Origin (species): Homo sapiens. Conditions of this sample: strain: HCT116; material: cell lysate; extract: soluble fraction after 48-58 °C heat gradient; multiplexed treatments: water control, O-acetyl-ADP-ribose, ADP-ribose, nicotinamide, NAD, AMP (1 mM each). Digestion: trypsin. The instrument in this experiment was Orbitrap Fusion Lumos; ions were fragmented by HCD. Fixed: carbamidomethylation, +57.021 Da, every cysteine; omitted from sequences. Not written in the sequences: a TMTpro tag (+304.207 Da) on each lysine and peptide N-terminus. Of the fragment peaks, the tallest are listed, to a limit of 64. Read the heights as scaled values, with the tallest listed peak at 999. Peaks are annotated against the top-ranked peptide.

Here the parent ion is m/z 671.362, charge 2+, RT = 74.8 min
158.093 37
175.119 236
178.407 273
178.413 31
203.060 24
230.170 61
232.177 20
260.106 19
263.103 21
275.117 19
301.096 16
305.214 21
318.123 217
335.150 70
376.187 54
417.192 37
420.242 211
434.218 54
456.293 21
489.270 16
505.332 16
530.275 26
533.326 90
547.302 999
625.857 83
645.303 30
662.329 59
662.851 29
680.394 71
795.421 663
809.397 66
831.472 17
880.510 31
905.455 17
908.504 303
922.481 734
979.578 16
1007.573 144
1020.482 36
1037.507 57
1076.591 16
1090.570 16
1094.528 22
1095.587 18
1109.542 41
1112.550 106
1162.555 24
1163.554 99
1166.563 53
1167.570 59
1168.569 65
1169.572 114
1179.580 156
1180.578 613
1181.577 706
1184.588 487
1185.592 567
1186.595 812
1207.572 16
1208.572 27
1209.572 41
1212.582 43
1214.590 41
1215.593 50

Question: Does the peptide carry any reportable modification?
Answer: No, there is none to report.

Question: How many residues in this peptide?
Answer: 8 residues.

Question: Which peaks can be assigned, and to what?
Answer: 547.302 = y4, 922.481 = y7, 795.421 = b4, 908.504 = b5, 175.119 = y1, 318.123 = y2-NH3, 420.242 = b1, 1007.573 = b6, 533.326 = b2, 680.394 = b3, 335.150 = y2, 809.397 = y6, 662.329 = y5, 376.187 = LFD internal, 434.218 = y3, 417.192 = y3-NH3, 158.093 = y1-NH3, 880.510 = a5, 645.303 = y5-NH3, 662.851 = p-NH3++, 530.275 = y4-NH3, 305.214 = cleaved tag, 263.103 = FD internal, 260.106 = VC internal, 905.455 = y7-NH3, 505.332 = a2, 979.578 = a6, 489.270 = LFDL internal

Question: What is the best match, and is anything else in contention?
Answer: DLFDLVCR (confidence 99%)